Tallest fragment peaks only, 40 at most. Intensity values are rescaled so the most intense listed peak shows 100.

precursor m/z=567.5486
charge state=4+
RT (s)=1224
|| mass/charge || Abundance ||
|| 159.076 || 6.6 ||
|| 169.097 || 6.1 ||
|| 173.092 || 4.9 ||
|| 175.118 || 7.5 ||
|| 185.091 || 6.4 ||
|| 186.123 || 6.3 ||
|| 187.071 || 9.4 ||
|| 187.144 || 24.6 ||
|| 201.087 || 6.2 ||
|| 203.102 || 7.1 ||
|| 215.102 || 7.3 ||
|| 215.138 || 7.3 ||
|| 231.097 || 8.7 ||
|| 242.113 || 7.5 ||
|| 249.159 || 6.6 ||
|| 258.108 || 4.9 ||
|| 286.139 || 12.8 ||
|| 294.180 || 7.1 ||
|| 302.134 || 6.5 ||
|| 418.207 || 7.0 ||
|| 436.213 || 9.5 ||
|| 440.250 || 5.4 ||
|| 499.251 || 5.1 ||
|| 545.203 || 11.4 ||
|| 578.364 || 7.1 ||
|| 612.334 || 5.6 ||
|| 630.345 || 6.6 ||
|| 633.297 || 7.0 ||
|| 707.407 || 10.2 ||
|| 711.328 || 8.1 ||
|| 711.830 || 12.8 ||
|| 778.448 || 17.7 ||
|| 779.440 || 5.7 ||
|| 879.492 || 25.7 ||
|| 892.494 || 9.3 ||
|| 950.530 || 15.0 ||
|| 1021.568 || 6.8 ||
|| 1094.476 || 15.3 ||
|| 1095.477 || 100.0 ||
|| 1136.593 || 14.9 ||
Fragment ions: {"y2 +FK": 294.18, "y4 +K(+57.02)V": 578.36, "y5 +E": 707.41, "y6 +A": 778.45, "y7 +T": 879.49, "y7++": 440.25, "y8 +A": 950.53, "y9 +A": 1021.57, "y10 +D": 1136.59, "b2 +TL": 215.14, "b6": 630.35, "b6-H2O": 612.33, "a2": 187.14, "DAA internal": 258.11, "AVD internal": 286.14, "TEA internal": 302.13}
Proposed sequence: TLKGETTTEAVDAATAEK(+57.02)VFK (prob. 70%)
Observed mass: 2266.165 Da

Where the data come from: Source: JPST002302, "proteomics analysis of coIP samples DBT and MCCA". Sample: Mus musculus. Proteolysis was carried out with trypsin. The instrument was Q Exactive, and the fragmentation method was HCD.